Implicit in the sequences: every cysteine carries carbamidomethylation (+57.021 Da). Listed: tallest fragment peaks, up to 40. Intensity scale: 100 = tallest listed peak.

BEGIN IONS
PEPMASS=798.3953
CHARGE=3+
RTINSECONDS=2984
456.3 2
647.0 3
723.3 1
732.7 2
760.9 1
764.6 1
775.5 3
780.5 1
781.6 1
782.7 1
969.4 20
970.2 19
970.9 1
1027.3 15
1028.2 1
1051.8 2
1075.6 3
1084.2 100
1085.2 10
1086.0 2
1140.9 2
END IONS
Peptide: LINDPYDVVEEM(ox)LAGYVTAHK
Assignment confidence: 90%
Modified residues: oxidation on M12
Molecular formula: C107H165N25O35S
Precursor mass error: +0.8 ppm
Share of listed intensity explained: 75%
Cleavages seen: 6 of 20
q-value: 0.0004
Neutral mass: 2392.164 Da
Explained peaks: 1084.2: y19^2, 969.4: y17^2 or b17^2, 1027.3: y18^2, 775.5: y7, 647.0: y17^3, 732.7: y13^2, 1140.9: y20^2

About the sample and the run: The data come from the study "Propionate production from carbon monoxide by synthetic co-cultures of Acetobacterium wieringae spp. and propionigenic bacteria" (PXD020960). The study's record names Acetobacterium wieringae and Anaerotignum neopropionicum DSM 3847. Experimental condition: strain: Acetobacterium wieringae strain JM + Anaerotignum neopropionicum DSM 3847; material: cell pellet; treatment: carbon monoxide with 20 mM acetate; medium: basal medium with 1 mM formate, 0.1 g/L yeast extract, 20 mM acetate, CO/N2/CO2 (50:30:20) headspace; time: day 15; extract: SDS lysate, in-gel trypsin digest; fraction: gel slice 2. Protease used: trypsin. MS2 spectra: CID, acquired on LTQ Orbitrap. Fragment tolerance: 0.5 m/z.